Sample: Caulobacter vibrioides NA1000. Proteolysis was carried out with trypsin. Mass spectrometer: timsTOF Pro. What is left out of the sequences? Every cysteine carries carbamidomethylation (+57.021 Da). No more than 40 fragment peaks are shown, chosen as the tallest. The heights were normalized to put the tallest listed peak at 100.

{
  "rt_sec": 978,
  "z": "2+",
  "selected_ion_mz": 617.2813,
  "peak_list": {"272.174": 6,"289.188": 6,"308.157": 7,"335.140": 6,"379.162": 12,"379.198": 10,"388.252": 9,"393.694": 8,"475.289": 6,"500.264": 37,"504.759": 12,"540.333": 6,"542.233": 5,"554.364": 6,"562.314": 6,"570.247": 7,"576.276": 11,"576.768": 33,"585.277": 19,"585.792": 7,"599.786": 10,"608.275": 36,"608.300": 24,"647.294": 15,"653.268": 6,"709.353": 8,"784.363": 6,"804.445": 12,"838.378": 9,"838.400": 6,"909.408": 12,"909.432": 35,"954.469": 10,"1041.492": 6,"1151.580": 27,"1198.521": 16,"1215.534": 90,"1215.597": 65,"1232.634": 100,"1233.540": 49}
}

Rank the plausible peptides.
QSYAHM[Oxidation]PMPR
Confidence: very strong, 99%

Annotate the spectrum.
[(272.174, "y2"), (379.162, "b3"), (500.264, "y4"), (585.277, "precursor-CH4SO++"), (608.275, "precursor-H2O++"), (647.294, "y5"), (784.363, "y6"), (838.378, "y7-NH3"), (954.469, "y8-CH4SO"), (1041.492, "y9-CH4SO")]
Probable second peptide in the scan: QPVAEM[Oxidation]SSVAAK (2+), giving y3 289.188, y5 475.289, y7 709.353, y8 838.400, y9 909.432